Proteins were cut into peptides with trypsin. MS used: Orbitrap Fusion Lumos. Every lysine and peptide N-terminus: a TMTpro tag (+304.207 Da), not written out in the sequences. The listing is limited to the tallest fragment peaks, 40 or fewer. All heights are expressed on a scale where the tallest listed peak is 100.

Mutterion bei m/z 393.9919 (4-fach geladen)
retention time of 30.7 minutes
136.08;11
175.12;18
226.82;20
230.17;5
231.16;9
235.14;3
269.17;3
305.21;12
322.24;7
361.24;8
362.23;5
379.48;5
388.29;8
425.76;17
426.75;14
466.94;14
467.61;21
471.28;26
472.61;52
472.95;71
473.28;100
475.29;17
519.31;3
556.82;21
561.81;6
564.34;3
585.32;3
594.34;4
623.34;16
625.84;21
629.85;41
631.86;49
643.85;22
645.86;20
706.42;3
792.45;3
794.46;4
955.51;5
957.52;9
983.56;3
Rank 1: RYVENKR
Chance of being right: 99%
Modifications: only the fixed ones; Elemental formula: C57[13C]14H119N17[15N]4O18; Theoretical neutral mass: 1571.9393 Da; Error: -0.5 ppm; Explained intensity: 20%; Cleavages seen: 5 of 6; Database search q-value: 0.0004; Measured neutral mass: 1571.938 Da; Order taken from the database: N5-K6
Assignments:
136.08;11 Imm-Y
175.12;18 y1
226.82;20 none
230.17;5 none
231.16;9 b1^2
235.14;3 none
269.17;3 none
305.21;12 whole tag
322.24;7 none
361.24;8 y3^2
362.23;5 b3^2
379.48;5 none
388.29;8 none
425.76;17 y4^2
426.75;14 b4^2
466.94;14 none
467.61;21 none
471.28;26 none
472.61;52 none
472.95;71 none
473.28;100 none
475.29;17 y5^2
519.31;3 none
556.82;21 y6^2
561.81;6 none
564.34;3 none
585.32;3 none
594.34;4 none
623.34;16 none
625.84;21 none
629.85;41 none
631.86;49 none
643.85;22 none
645.86;20 none
706.42;3 b3-NH3
792.45;3 none
794.46;4 none
955.51;5 none
957.52;9 none
983.56;3 none